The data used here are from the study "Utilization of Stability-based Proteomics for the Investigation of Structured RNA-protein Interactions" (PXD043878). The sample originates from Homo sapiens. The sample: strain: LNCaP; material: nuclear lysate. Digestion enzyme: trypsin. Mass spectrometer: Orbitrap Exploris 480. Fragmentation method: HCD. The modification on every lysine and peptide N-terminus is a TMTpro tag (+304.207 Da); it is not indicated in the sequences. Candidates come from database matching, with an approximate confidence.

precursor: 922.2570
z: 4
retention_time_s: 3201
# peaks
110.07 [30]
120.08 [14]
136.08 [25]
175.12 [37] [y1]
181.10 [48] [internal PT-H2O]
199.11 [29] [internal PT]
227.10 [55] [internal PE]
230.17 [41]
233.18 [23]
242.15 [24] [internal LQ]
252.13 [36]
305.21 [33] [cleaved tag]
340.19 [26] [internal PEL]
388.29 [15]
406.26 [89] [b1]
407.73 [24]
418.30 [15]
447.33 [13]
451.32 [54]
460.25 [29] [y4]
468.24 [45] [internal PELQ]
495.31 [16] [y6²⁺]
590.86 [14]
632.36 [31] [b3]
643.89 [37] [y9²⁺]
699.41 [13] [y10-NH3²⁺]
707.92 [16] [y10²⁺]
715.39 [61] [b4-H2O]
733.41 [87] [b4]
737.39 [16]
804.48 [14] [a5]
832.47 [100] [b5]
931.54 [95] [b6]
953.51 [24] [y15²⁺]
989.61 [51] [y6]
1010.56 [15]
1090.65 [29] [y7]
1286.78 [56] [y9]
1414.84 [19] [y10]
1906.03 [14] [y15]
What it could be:
  TPETVVPTAPELQISTSTDQPVTPKPTSR (90%)
PTMs: only the fixed ones
Matched intensity: 76%
Backbone bonds with an ion: 12 of 28
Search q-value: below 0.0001
Source protein: Mediator of DNA damage checkpoint protein 1 (MDC1, Q14676)
Location: 1321-1349
Species: Homo sapiens
Measured neutral mass: 3684.999 Da